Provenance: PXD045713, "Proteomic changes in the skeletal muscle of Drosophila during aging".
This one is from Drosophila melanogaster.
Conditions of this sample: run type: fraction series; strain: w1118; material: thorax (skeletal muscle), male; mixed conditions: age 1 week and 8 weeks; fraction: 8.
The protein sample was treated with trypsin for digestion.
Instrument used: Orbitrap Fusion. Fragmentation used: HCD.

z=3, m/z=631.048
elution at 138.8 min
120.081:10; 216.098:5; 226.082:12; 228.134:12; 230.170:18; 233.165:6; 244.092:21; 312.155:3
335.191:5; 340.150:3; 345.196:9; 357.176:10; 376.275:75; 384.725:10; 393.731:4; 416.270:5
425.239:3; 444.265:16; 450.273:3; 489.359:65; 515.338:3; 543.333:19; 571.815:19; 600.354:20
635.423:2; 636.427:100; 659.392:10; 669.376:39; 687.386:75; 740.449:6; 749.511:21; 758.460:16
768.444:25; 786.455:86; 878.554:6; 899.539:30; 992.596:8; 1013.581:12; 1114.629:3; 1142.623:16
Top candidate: (tmt)-DVVGSVINEIFIK(tmt) - 99%
Mods: a TMT 6/10/11-plex tag on the N-terminus and a TMT 6/10/11-plex tag on K13; Elemental formula: C82[13C]8H149N17[15N]2O24; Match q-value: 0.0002; From protein: Calpain-A (CalpA, Q11002); Position in protein: 29-41; Neutral mass: 1890.122 Da; Order not fixed by the main ion series: none
Ion assignments: 120.081: F immonium; 216.098: NE-CO internal; 226.082: NE-H2O internal; 228.134: IN internal; 230.170: cleaved tag; 244.092: NE internal; 345.196: b1; 357.176: INE internal; 376.275: y1; 416.270: a2; 444.265: b2; 450.273: y10^3+; 489.359: y2; 515.338: a3; 543.333: b3; 600.354: b4; 636.427: y3; 659.392: a5; 669.376: b5-H2O; 687.386: b5; 749.511: y4; 758.460: a6; 768.444: b6-H2O; 786.455: b6; 878.554: y5; 899.539: b7; 992.596: y6; 1013.581: b8; 1114.629: a9; 1142.623: b9